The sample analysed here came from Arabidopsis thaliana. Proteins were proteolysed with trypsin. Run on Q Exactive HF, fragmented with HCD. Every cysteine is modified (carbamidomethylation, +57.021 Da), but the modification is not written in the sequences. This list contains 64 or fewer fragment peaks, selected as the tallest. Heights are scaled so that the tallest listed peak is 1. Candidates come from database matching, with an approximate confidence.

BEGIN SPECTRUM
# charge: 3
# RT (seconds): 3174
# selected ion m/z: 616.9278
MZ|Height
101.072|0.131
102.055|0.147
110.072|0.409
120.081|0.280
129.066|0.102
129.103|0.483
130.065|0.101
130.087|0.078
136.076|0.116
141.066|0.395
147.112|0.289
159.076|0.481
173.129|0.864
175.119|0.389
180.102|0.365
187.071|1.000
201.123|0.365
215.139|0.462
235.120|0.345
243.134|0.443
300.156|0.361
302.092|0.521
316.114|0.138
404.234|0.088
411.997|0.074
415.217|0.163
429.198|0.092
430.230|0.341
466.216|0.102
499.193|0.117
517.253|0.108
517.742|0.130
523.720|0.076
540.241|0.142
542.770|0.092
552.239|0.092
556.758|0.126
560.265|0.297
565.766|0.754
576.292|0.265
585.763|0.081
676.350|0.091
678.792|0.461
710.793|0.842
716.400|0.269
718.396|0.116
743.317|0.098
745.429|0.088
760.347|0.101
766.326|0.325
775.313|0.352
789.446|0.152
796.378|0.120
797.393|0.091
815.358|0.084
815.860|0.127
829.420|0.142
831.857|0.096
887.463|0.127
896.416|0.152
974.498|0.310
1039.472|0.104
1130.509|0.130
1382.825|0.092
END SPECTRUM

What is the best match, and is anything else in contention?
GELEGEMGDAHM(ox)AMQAR 0.95

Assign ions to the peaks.
101.072 is imm. Q; 102.055 is imm. E; 110.072 is imm. H; 159.076 is a2; 175.119 is y1; 187.071 is b2; 300.156 is b3; 316.114 is internal-EGE; 429.198 is b4; 466.216 is y8^2+; 552.239 is y10^2+; 576.292 is y5; 678.792 is y13-CH4SO^2+; 710.793 is y13^2+; 743.317 is y14-CH4SO^2+; 775.313 is y14^2+; 831.857 is y15^2+; 1039.472 is y10-CH4SO

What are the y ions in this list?
y1, y5, y8, y10, y13, y14 and y15.

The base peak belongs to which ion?
The annotation at m/z 187.071 is b2, which stands for the first 2 residues (GE), charge 1+.

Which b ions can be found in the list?
b2, b3 and b4.